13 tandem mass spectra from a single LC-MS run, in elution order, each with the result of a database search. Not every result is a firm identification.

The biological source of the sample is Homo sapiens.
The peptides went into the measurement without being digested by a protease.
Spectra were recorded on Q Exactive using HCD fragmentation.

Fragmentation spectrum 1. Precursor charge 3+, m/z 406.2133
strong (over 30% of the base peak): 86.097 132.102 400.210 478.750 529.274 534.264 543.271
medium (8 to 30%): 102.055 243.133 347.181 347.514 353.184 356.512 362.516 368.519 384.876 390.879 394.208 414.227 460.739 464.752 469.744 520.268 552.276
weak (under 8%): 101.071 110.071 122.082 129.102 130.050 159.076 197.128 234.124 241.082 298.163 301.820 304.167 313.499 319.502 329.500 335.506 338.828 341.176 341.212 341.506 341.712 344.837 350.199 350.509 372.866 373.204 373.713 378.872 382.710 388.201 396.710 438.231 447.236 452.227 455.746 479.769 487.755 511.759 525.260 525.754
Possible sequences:
1) EERRKQEEL: 0.45
2) EERKRQEEL: 0.45
More than one sequence is compatible with the scan.
Assigned peaks for the leading candidate: 86.097 is immonium L/I, 101.071 is immonium Q, 102.055 is a1, 132.102 is y1, 241.082 is b2-H2O, 243.133 is y2-H2O, 350.199 is b5^2+, 400.210 is precursor-H2O^3+, 414.227 is b6^2+, 469.744 is b7-H2O^2+, 478.750 is b7^2+, 534.264 is b8-H2O^2+, 543.271 is b8^2+

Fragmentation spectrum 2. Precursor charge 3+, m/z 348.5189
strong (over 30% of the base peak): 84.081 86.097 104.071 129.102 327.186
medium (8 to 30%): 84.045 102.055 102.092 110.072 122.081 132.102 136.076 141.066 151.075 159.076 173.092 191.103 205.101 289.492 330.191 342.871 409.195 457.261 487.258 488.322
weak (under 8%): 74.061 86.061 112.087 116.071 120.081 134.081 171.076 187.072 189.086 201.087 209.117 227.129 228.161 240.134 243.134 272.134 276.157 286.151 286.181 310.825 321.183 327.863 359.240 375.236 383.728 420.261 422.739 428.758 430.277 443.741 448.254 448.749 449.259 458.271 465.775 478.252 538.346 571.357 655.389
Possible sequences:
1) RDHM(ox)IRSL: 0.80
2) something else: 0.20
Assigned peaks: 86.097 is immonium L/I, 110.072 is immonium H, 112.087 is immonium R-NH3, 132.102 is y1, 205.101 is b3^2+, 272.134 is b2, 327.186 is precursor-CH4SO^3+, 375.236 is y3, 409.195 is b3, 488.322 is y4, 571.357 is y5-CH4SO

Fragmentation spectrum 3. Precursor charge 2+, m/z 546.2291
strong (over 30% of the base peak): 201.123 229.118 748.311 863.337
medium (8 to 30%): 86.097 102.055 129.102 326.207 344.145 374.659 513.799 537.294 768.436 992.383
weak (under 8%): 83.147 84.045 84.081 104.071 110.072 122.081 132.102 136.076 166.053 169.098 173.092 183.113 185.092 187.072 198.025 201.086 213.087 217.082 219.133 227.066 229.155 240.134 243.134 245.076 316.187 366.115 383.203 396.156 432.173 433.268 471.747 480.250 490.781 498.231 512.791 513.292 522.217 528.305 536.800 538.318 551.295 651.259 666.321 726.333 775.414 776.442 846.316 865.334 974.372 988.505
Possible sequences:
1) VEDPEENPY: 0.85
2) something else: 0.15
Mods: none | Monoisotopic mass: 1090.4455 Da | Protein match: Retinoblastoma-binding protein 5 (RBBP5, Q15291)
Assigned peaks: 84.045 is immonium E-H2O, 102.055 is immonium E, 136.076 is immonium Y, 185.092 is DP-CO internal, 201.123 is a2, 213.087 is DP internal, 217.082 is ED-CO internal, 227.066 is ED-H2O internal, 229.118 is b2, 245.076 is ED internal, 344.145 is b3, 522.217 is y4, 651.259 is y5, 748.311 is y6, 846.316 is y7-NH3, 863.337 is y7, 974.372 is y8-H2O, 992.383 is y8

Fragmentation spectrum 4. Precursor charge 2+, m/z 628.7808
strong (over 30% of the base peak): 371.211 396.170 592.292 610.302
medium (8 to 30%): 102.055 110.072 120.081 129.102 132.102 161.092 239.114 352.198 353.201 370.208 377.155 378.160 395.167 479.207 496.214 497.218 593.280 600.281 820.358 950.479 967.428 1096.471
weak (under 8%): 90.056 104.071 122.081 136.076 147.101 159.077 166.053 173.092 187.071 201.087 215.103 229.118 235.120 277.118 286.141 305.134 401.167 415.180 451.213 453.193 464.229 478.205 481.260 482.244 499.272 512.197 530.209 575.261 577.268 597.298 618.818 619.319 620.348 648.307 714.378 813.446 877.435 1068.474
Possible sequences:
1) REYQAGDFEAA: 0.90
Mods: none | Monoisotopic mass: 1255.5469 Da | Protein match: UDP-N-acetylglucosamine--peptide N-acetylglucosaminyltransferase 110 kDa subunit (OGT, O15294)
Assigned peaks: 90.056 is y1, 102.055 is immonium E, 120.081 is immonium F, 136.076 is immonium Y, 161.092 is y2, 577.268 is b4, 648.307 is b5, 820.358 is b7, 967.428 is b8, 1068.474 is a9, 1096.471 is b9

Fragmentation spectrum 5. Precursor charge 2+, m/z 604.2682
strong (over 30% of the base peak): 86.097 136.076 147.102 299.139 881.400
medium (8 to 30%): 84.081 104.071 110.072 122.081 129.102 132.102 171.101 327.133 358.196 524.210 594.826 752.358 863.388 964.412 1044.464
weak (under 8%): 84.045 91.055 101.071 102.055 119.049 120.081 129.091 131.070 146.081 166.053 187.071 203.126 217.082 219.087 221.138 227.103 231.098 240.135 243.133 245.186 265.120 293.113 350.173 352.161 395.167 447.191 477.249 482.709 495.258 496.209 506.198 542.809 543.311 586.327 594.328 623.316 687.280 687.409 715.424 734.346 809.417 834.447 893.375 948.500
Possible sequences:
1) YYEEQHPEL: 0.99
Mods: none | Monoisotopic mass: 1206.5193 Da | Protein match: Interleukin-32 (IL32, P24001)
Assigned peaks: 84.045 is immonium E-H2O, 86.097 is immonium L/I, 101.071 is immonium Q, 102.055 is immonium E, 110.072 is immonium H, 132.102 is y1, 136.076 is immonium Y, 227.103 is PE internal, 243.133 is y2-H2O, 265.120 is YE-CO internal, 293.113 is YE internal, 299.139 is a2, 327.133 is b2, 358.196 is y3, 395.167 is EQH internal, 477.249 is y4-H2O, 495.258 is y4, 524.210 is EEQH internal, 623.316 is y5, 734.346 is y6-H2O, 752.358 is y6, 863.388 is y7-H2O, 881.400 is y7, 1044.464 is y8

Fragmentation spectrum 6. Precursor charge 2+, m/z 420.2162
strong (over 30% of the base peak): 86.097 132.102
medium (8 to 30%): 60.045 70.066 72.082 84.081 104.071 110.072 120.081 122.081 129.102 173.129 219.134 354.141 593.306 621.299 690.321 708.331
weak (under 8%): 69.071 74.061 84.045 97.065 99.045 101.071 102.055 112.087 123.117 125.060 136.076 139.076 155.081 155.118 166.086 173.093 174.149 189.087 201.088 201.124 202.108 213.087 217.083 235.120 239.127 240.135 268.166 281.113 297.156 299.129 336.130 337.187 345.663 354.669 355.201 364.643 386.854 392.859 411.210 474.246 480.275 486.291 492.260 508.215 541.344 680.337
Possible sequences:
1) SEHPGLSI: 0.85
2) something else: 0.15
Mods: none | Monoisotopic mass: 838.4185 Da | Protein match: High mobility group protein B2 (HMGB2, P26583)
Assigned peaks: 60.045 is a1, 70.066 is immonium P, 84.045 is immonium E-H2O, 86.097 is immonium L/I, 102.055 is immonium E, 110.072 is immonium H, 132.102 is y1, 155.081 is PG internal, 189.087 is a2, 201.124 is y2-H2O, 217.083 is b2, 219.134 is y2, 235.120 is HP internal, 268.166 is PGL internal, 336.130 is b3-H2O, 345.663 is b7-H2O^2+, 354.141 is b3, 354.669 is b7^2+, 411.210 is precursor-H2O^2+, 486.291 is y5, 508.215 is b5, 593.306 is a6, 621.299 is b6, 680.337 is a7, 690.321 is b7-H2O, 708.331 is b7

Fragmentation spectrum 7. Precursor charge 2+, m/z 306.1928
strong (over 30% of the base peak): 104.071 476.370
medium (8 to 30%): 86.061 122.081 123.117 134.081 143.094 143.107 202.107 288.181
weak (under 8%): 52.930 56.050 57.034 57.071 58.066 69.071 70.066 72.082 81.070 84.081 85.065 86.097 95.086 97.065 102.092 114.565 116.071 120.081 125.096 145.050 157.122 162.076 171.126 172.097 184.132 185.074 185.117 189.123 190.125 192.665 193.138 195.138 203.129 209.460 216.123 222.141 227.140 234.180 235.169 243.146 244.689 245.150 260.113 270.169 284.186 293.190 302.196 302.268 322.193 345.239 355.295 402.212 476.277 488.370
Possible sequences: none found

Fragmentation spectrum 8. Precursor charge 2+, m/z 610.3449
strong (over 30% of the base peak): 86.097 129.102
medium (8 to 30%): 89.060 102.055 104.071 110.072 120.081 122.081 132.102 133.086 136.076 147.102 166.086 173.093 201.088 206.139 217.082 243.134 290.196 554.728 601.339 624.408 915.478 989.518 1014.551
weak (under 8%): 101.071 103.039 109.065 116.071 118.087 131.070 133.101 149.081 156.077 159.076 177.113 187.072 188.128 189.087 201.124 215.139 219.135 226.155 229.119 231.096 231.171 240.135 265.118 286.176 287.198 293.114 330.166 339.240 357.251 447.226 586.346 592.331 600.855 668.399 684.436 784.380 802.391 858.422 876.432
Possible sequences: not identified

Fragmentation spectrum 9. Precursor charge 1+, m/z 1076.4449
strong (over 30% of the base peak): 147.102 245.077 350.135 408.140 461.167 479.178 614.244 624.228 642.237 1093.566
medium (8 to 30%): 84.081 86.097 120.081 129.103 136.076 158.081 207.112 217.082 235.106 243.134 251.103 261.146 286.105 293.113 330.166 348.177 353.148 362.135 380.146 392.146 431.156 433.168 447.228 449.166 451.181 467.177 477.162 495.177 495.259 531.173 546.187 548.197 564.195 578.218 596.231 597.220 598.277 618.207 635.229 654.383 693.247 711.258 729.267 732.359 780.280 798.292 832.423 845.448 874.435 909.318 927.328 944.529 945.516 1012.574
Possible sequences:
1) SFDEYSSEL: 0.95
Mods: none | Monoisotopic mass: 1075.4346 Da | Protein match: V-type proton ATPase subunit H (ATP6V1H, Q9UI12)
Assigned peaks: 86.097 is immonium L/I, 120.081 is immonium F, 136.076 is immonium Y, 207.112 is a2, 235.106 is b2, 243.134 is y2-H2O, 261.146 is y2, 330.166 is y3-H2O, 348.177 is y3, 350.135 is b3, 362.135 is EYS-H2O internal, 380.146 is EYS internal, 392.146 is FDE internal, 408.140 is DEY internal, 451.181 is a4, 461.167 is b4-H2O, 467.177 is EYSS internal, 479.178 is b4, 598.277 is y5, 614.244 is a5, 624.228 is b5-H2O, 642.237 is b5, 711.258 is b6-H2O, 729.267 is b6, 798.292 is b7-H2O, 927.328 is b8-H2O

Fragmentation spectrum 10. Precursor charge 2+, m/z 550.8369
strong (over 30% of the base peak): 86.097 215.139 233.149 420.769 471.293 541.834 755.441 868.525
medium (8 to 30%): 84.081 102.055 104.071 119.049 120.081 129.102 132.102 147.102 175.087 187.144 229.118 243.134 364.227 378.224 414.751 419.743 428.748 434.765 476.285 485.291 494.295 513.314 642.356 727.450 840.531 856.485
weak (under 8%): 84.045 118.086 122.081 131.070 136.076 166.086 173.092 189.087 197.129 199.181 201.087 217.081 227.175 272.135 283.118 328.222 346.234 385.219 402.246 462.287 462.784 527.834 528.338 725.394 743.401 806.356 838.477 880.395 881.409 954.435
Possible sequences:
1) RDLKEILTL: 0.95
Mods: none | Monoisotopic mass: 1099.6601 Da | Protein match: DCC-interacting protein 13-alpha (APPL1, Q9UKG1)
Assigned peaks: 84.045 is immonium E-H2O, 84.081 is immonium K-NH3, 86.097 is immonium L/I, 102.055 is immonium E, 132.102 is y1, 199.181 is IL-CO internal, 215.139 is y2-H2O, 227.175 is IL internal, 229.118 is DL internal, 233.149 is y2, 243.134 is EI internal, 272.135 is b2, 328.222 is y3-H2O, 346.234 is y3, 378.224 is b6^2+, 385.219 is b3, 434.765 is b7^2+, 476.285 is b8-H2O^2+, 485.291 is b8^2+, 513.314 is b4, 541.834 is precursor-H2O^2+, 642.356 is b5, 727.450 is a6, 755.441 is b6, 840.531 is a7, 868.525 is b7

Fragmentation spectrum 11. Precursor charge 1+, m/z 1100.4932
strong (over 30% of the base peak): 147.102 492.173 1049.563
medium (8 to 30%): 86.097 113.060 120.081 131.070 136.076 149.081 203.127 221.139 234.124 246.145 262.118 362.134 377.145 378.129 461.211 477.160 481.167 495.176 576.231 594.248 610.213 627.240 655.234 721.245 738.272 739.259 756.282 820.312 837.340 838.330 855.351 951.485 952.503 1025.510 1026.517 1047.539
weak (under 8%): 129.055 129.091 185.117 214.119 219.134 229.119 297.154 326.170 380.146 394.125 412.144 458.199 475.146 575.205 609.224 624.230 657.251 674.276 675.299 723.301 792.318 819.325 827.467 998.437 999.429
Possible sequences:
1) NFDDYTVNL: 0.95
Mods: none | Monoisotopic mass: 1099.4822 Da | Protein match: Glutamine--fructose-6-phosphate aminotransferase [isomerizing] 1 (GFPT1, Q06210)
Assigned peaks: 86.097 is immonium L/I, 120.081 is immonium F, 136.076 is immonium Y, 234.124 is a2, 246.145 is y2, 262.118 is b2, 362.134 is DYT-H2O internal, 377.145 is b3, 378.129 is FDD internal, 380.146 is DYT internal, 394.125 is DDY internal, 475.146 is b4-NH3, 492.173 is b4, 627.240 is a5, 655.234 is b5, 738.272 is b6-H2O, 739.259 is b6-NH3, 756.282 is b6, 837.340 is b7-H2O, 838.330 is b7-NH3, 855.351 is b7

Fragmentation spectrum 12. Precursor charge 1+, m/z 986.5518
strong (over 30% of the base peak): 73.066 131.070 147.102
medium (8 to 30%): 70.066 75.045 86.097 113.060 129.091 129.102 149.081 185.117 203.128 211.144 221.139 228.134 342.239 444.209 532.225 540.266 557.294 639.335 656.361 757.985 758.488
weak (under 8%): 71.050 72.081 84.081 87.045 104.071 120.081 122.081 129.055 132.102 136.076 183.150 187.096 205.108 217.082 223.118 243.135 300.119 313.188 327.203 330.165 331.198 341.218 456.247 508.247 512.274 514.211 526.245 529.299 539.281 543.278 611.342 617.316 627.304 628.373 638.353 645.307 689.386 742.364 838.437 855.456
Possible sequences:
1) TDLNLVQAL: 0.90
Mods: none | Monoisotopic mass: 985.5444 Da
Assigned peaks: 72.081 is immonium V, 86.097 is immonium L/I, 132.102 is y1, 217.082 is b2, 313.188 is y3-H2O, 327.203 is NLV internal, 330.165 is b3, 331.198 is y3, 341.218 is LNL internal, 444.209 is b4, 456.247 is DLNL internal, 529.299 is a5, 539.281 is b5-H2O, 540.266 is b5-NH3, 557.294 is b5, 638.353 is b6-H2O, 639.335 is b6-NH3, 656.361 is b6, 838.437 is b8-NH3, 855.456 is b8

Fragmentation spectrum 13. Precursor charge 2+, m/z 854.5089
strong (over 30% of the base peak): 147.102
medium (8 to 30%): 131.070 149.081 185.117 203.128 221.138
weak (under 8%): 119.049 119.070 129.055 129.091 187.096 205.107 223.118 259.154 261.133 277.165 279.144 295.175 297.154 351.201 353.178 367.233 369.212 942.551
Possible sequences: no confident match